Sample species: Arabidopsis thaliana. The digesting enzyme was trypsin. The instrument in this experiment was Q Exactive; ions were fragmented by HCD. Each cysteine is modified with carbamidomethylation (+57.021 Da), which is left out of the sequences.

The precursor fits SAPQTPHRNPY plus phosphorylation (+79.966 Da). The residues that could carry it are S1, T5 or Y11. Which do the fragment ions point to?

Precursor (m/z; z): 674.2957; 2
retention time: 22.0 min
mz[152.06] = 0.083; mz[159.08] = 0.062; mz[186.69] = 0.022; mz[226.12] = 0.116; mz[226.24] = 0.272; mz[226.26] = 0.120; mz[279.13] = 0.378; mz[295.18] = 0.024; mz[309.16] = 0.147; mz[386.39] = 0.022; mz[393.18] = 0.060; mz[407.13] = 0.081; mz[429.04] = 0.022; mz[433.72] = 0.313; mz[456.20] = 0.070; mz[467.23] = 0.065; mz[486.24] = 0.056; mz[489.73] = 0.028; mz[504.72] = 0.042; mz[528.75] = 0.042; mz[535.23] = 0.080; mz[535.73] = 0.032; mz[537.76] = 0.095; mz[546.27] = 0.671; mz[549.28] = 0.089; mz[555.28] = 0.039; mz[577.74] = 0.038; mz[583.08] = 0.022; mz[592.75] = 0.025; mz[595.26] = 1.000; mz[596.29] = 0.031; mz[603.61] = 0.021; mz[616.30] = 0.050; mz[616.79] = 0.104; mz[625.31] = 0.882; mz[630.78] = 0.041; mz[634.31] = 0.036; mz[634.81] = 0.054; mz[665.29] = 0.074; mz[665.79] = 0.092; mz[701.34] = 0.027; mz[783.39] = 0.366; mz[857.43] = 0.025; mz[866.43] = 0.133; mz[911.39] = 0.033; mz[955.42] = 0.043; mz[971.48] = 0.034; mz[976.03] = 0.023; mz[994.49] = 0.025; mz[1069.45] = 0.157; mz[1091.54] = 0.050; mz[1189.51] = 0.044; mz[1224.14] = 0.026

T5 carries the modification: SAPQT[Phospho]PHRNPY. A modification at T5 accounts for b2 at 159.08, y9(2+) at 595.26 and y9 at 1189.51, whereas one at S1 does not. A fit to y2 at 279.13, y6 at 783.39 and b9 at 1069.45 is obtained with T5 and not with Y11.

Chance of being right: 0.99
Assignments:
ion	m/z
y9(2+)	595.26
precursor-98(2+)	625.31
y9-98(2+)	546.27
y2	279.13
y6	783.39
y7-98(2+)	433.72
b9	1069.45
y7-98	866.43
internal PQ	226.12
precursor-17(2+)	665.79
y4	549.28
internal PQT[Phospho]	407.13
b9(2+)	535.23
precursor-18(2+)	665.29
b5-98	467.23
b2	159.08
y3	393.18
b9-98(2+)	486.24
y9-98	1091.54
y9	1189.51
b8	955.42
y10(2+)	630.78
b9-98	971.48
b7-98	701.34
y8-98	994.49
b8-98	857.43